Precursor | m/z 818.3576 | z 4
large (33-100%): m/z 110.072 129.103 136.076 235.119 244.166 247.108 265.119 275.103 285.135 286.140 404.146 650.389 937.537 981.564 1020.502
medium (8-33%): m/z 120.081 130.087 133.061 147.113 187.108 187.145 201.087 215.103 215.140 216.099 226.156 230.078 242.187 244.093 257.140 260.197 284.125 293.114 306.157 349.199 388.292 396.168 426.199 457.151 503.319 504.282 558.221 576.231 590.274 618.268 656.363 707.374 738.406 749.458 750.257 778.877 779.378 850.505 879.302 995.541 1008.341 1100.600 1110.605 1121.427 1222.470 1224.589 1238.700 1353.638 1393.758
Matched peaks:
y1: 147.113
y2: 260.197
y3: 388.292
y4: 503.319
y5: 650.389
y6: 749.458
y7: 850.505
y8: 937.537
y9: 1100.600
y13++: 778.877
b2: 293.114
y1-H2O: 129.103
y1-NH3: 130.087
y2-H2O: 242.187
b2-H2O: 275.103
b3-H2O: 404.146
b5-H2O: 576.231
a2: 265.119
internal PHA: 306.157
internal PHAC(+47.98): 457.151
internal FDKL: 504.282
Imm-H: 110.072
Imm-F: 120.081
Imm-Y: 136.076
y13++ isotope: 779.378
Candidates:
#1 EYEATLEEC(+57.02)C(+57.02)AKDDPHAC(+47.98)YSTVFDKLK (doubtful)

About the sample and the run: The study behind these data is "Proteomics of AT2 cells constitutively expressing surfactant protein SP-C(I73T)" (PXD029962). The analysed material came from Mus musculus. Proteomic comparison of isolated lung alveolar type 2 cells from postnatal day 21 mice. Mice carry the surfactant protein C I73T knock-in mutation, with or without AT2-specific Emc3 deletion, and are compared with controls. The aim is to see how Emc3 loss changes the proteome altered by the mutation. Experimental condition: strain: C57BL/6J; material: isolated lung alveolar type 2 cells; genotype: Sftpc I73T knock-in (I73T/CreERT). Enzyme used for proteolysis: trypsin. Peptides were fragmented with HCD and the spectra were recorded on Q Exactive HF.